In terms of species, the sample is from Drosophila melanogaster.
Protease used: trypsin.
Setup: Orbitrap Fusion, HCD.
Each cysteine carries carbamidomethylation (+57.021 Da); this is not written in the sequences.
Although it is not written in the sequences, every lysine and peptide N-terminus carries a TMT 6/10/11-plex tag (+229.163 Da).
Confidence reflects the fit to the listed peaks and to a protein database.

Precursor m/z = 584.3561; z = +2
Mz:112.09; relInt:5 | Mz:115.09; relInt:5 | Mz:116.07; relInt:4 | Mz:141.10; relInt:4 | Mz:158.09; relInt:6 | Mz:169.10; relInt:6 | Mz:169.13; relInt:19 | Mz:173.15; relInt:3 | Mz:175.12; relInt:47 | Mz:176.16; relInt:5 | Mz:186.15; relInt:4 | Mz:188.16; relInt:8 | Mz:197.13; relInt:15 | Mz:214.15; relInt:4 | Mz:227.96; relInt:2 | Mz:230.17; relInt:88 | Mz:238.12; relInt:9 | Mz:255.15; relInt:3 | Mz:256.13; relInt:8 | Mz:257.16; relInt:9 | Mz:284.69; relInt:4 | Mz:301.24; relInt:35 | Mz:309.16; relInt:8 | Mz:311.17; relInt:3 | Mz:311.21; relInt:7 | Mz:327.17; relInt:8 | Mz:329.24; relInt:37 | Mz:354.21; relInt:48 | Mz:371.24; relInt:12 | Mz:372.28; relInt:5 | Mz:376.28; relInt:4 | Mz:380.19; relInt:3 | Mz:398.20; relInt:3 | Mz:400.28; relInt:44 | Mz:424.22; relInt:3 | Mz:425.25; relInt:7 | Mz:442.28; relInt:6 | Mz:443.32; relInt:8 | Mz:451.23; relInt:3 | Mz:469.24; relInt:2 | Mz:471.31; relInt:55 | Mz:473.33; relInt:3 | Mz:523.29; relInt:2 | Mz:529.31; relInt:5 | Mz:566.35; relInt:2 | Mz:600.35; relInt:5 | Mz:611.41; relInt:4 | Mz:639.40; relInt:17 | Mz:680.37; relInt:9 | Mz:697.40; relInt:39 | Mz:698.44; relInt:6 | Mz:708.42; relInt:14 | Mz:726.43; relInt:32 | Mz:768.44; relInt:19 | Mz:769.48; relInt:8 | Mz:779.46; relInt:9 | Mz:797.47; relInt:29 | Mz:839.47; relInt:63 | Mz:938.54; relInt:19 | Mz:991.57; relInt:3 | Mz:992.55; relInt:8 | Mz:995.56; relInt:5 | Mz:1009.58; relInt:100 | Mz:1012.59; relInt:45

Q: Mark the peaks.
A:
- 175.12: y1
- 371.24: y3
- 442.28: y4
- 529.31: y5
- 600.35: y6
- 697.40: y7
- 768.44: y8
- 839.47: y9
- 329.24: b1
- 400.28: b2
- 471.31: b3
- 639.40: b5
- 726.43: b6
- 797.47: b7
- 158.09: y1-NH3
- 257.16: y2-NH3
- 354.21: y3-NH3
- 425.25: y4-NH3
- 680.37: y7-NH3
- 708.42: b6-H2O
- 779.46: b7-H2O
- 301.24: a1
- 372.28: a2
- 443.32: a3
- 611.41: a5
- 698.44: a6
- 769.48: a7
- 141.10: internal AP-CO
- 169.10: internal AP
- 169.13: internal PV-CO
- 197.13: internal PV
- 238.12: internal PAS-H2O
- 256.13: internal PAS
- 311.17: internal AAPA
- 327.17: internal APAS
- 424.22: internal PASAP
- 523.29: internal PASAPV
- 112.09: R-NH3 immonium
- 230.17: whole tag

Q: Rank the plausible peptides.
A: VAAPASAPVR
Match confidence: firm

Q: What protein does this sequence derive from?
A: FI20132p1 (CG15740-RB, I0C0M4), residues 688 to 697 (other genes whose proteins hold it: 1).